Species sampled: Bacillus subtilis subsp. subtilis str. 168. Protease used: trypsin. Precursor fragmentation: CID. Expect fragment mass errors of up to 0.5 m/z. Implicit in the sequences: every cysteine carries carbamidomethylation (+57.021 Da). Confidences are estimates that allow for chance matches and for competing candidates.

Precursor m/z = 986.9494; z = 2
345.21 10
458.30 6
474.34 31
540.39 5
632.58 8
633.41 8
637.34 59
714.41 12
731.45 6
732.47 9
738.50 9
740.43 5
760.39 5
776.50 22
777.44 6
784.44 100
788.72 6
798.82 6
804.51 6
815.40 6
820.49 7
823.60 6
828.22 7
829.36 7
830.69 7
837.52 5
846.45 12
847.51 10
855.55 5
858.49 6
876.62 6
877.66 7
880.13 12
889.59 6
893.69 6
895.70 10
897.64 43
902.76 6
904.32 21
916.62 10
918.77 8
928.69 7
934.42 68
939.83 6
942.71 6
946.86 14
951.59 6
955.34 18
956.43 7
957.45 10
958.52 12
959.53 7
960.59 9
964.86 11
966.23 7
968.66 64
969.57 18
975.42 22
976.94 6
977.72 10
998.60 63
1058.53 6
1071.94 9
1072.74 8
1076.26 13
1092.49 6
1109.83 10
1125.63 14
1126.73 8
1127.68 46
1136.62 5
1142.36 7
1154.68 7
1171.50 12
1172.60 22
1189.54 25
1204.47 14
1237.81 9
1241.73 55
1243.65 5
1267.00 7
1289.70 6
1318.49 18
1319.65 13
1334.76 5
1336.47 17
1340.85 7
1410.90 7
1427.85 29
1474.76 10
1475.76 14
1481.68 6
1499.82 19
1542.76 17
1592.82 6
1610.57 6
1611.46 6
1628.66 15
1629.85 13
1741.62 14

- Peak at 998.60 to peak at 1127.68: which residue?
  The residue matching the gap of 129.08 is glutamate (E), residue mass 129.04.

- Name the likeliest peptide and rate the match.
  VDESDWNETLFYELGR (prob. 99%)

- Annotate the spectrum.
  345.21 y3, 474.34 y4, 637.34 y5, 784.44 y6, 897.64 y7, 998.60 y8, 1127.68 y9, 1241.73 y10, 1427.85 y11, 1542.76 y12, 815.40 y13^2, 880.13 y14^2, 732.47 b6, 846.45 b7, 975.42 b8, 1076.26 b9, 1189.54 b10, 1336.47 b11, 1499.82 b12, 1628.66 b13, 1741.62 b14, 828.22 b7-H2O, 957.45 b8-H2O, 958.52 b8-NH3, 1058.53 b9-H2O, 1171.50 b10-H2O, 1172.60 b10-NH3, 1318.49 b11-H2O, 1481.68 b12-H2O, 1610.57 b13-H2O, 714.41 b6-H2O or y11^2, 959.53 b8-NH3 13C, 1611.46 b13-H2O 13C

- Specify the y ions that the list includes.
  y3, y4, y5, y6, y7, y8, y9, y10, y11, y12, y13 and y14.

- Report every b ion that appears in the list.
  b6, b7, b8, b9, b10, b11, b12, b13 and b14.

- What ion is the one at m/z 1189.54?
  The ion b10 accounts for m/z 1189.54: the first 10 residues (VDESDWNETL), charge 1+.

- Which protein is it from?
  Amicoumacin kinase (amiN, O34640), residues 120 to 135.